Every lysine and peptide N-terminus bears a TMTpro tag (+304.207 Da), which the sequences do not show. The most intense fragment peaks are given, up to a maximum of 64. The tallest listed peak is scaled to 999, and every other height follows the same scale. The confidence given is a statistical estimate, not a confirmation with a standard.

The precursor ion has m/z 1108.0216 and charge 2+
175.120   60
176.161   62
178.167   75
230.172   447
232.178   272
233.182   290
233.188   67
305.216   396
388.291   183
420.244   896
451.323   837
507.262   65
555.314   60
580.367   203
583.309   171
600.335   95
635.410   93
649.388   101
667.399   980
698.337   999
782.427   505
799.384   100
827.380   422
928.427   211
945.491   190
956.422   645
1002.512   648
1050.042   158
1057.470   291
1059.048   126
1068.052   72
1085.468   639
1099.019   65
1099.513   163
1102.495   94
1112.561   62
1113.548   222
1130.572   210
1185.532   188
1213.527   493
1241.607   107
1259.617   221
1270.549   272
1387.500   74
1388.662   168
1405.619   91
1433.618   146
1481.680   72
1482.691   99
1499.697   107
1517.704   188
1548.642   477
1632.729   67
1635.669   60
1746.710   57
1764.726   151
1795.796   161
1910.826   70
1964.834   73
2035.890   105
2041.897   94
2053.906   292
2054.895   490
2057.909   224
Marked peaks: [(451.32, "y1"), (580.37, "y2"), (667.40, "y3"), (782.43, "y4"), (945.49, "y5"), (1002.51, "y6"), (1130.57, "y7"), (1259.62, "y8"), (1388.66, "y9"), (1517.70, "y10"), (1632.73, "y11"), (1795.80, "y12"), (420.24, "b1"), (583.31, "b2"), (698.34, "b3"), (827.38, "b4"), (956.42, "b5"), (1085.47, "b6"), (1213.53, "b7"), (1270.55, "b8"), (1433.62, "b9"), (1548.64, "b10"), (1635.67, "b11"), (1764.73, "b12"), (649.39, "y3-H2O"), (1112.56, "y7-H2O"), (1113.55, "y7-NH3"), (1241.61, "y8-H2O"), (1499.70, "y10-H2O"), (1746.71, "b12-H2O"), (555.31, "a2"), (799.38, "a4"), (928.43, "a5"), (1057.47, "a6"), (1185.53, "a7"), (1405.62, "a9"), (1099.02, "prec-H2O++"), (1099.51, "prec-NH3++"), (305.22, "intact tag")]
Ranked matches:
  DYDEEEQGYDSEK - very strong
Molecular formula: C82[13C]14H141N17[15N]4O38
Precursor mass error: +8.5 ppm
Organism: Mus musculus

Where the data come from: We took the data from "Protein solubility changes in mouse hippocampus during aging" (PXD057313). The sample was obtained from Mus musculus. Experimental condition: run type: fraction series; material: hippocampus; fraction: 9. Proteins were digested with trypsin. MS2 spectra: HCD, acquired on Orbitrap Exploris 480.